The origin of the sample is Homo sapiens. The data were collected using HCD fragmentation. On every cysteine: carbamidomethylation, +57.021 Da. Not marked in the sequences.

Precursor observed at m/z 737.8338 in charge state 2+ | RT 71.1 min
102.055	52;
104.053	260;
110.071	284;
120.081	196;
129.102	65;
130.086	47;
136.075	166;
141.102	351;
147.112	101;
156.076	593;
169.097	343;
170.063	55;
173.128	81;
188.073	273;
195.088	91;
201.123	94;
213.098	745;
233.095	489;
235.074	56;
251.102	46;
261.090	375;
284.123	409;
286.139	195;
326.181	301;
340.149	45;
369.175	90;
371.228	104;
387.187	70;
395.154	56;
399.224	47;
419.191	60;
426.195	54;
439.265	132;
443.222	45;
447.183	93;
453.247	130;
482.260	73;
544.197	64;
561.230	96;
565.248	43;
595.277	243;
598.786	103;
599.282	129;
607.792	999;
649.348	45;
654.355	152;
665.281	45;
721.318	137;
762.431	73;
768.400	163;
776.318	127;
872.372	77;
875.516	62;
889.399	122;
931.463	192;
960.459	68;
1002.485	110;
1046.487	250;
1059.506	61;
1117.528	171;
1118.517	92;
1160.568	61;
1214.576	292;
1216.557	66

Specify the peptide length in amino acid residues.
It contains 13 residues.

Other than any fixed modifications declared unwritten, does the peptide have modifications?
Modifications to report: none.

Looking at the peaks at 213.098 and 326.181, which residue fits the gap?
The residue matching the gap of 113.083 is leucine or isoleucine (L/I), residue mass 113.084.

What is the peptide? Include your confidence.
MEPADYNSQIIGH
Probability: 99%

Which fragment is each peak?
156.076 (y1); 213.098 (y2); 326.181 (y3); 439.265 (y4); 654.355 (y6); 768.400 (y7); 931.463 (y8); 1046.487 (y9); 1117.528 (y10); 1214.576 (y11); 607.792 (y11^2+); 261.090 (b2); 195.088 (y2-18); 598.786 (y11-18^2+); 599.282 (y11-17^2+); 233.095 (a2); 141.102 (internal PA-28); 169.097 (internal PA); 284.123 (internal PAD); 443.222 (internal NSQI); 561.230 (internal PADYN); 102.055 (Imm-E); 104.053 (Imm-M); 110.071 (Imm-H); 136.075 (Imm-Y)

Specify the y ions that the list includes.
y1, y2, y3, y4, y6, y7, y8, y9, y10 and y11.

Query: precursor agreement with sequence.
From the calculated m/z, 737.8352, an error of -1.9 ppm follows.

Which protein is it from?
Nuclear receptor subfamily 2 group C member 1 (NR2C1, P13056), residues 589 to 601.